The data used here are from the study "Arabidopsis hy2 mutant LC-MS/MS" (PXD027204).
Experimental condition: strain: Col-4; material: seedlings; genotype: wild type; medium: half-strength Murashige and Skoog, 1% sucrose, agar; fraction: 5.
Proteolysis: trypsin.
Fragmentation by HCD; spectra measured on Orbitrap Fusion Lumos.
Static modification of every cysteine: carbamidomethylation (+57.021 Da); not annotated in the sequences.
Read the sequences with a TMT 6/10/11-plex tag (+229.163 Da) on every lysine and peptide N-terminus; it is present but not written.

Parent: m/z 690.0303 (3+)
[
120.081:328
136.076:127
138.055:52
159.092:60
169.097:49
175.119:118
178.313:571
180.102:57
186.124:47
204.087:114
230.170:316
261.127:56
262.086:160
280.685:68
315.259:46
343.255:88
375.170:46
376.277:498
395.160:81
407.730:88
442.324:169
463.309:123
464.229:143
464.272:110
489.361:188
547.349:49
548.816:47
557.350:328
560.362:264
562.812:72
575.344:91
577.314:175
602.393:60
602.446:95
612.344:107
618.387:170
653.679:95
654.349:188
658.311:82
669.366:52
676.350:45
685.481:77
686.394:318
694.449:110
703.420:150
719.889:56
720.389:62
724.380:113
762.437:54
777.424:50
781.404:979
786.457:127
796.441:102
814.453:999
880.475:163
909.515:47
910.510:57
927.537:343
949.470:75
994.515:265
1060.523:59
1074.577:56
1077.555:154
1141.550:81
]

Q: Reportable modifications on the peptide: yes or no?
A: Yes, specifically oxidation on M7.

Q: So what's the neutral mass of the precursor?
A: Computed: 2067.069 Da. Method: (m/z − 1.00728) × 3.

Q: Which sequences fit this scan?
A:
  LVDEQIM[+15.9949]NVGFISMAR (confident, 99%)

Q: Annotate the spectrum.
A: 175.12: y1; 464.23: y4; 577.31: y5; 724.38: y6; 781.40: y7; 880.48: y8; 994.52: y9; 1141.55: y10; 343.26: b1; 442.32: b2; 557.35: b3; 686.39: b4; 814.45: b5; 927.54: b6; 1074.58: b7; 1077.56: y10-CH4SO; 796.44: b5-H2O; 910.51: b6-NH3; 315.26: a1; 786.46: a5; 261.13: internal IM[+15.9949]; 262.09: internal M[+15.9949]N; 375.17: internal IM[+15.9949]N; 120.08: immonium F; 230.17: tag ion